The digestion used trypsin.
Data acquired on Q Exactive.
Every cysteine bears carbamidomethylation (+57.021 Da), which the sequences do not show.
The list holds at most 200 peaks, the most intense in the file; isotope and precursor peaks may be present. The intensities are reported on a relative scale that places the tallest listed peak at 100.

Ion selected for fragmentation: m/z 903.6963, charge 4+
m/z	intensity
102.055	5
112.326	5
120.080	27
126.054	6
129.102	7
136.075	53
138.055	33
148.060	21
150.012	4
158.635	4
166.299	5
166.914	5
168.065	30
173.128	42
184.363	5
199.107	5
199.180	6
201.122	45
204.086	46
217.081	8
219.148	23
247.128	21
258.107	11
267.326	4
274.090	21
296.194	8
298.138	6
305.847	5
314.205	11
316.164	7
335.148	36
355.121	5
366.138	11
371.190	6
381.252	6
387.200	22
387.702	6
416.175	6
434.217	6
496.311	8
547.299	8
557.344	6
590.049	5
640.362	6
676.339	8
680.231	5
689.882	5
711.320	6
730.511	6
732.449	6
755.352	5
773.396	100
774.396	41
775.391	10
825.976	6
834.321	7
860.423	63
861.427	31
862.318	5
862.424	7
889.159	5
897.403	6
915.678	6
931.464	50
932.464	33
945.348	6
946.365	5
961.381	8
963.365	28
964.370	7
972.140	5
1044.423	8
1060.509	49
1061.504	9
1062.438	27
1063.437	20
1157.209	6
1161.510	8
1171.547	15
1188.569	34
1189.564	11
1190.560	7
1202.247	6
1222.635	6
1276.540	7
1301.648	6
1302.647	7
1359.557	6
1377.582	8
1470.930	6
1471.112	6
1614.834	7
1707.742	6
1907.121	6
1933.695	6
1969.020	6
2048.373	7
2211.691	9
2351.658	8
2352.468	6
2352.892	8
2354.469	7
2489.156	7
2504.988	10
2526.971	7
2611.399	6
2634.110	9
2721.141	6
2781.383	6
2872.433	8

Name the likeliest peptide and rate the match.
SLSEECQEVVDTYGSSILSLLLQEASPELVCR
How sure: 99%
Lower-ranked matches: none

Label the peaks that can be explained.
  102.055 Imm-E
  136.075 Imm-Y
  173.128 a2
  201.122 b2
  217.081 internal SE
  258.107 internal QE
  296.194 internal SIL-H2O
  314.205 internal SIL
  335.148 y2
  371.190 internal LQE
  387.200 y6^2
  387.702 y6^2 isotope
  416.175 internal QEAS
  434.217 y3
  547.299 y4
  676.339 y5
  773.396 y6
  774.396 y6 isotope
  834.321 b7
  860.423 y7
  861.427 y7 isotope
  862.424 y7 2nd isotope
  931.464 y8
  932.464 y8 isotope
  945.348 b8-H2O
  963.365 b8
  964.370 b8 isotope
  1044.423 b9-H2O
  1060.509 y9
  1061.504 y9 isotope
  1062.438 b9
  1063.437 b9 isotope
  1161.510 b10
  1171.547 y10-NH3
  1188.569 y10
  1189.564 y10 isotope
  1190.560 y10 2nd isotope
  1276.540 b11
  1301.648 y11
  1302.647 y11 isotope
  1359.557 b12-H2O
  1377.582 b12
  1614.834 y14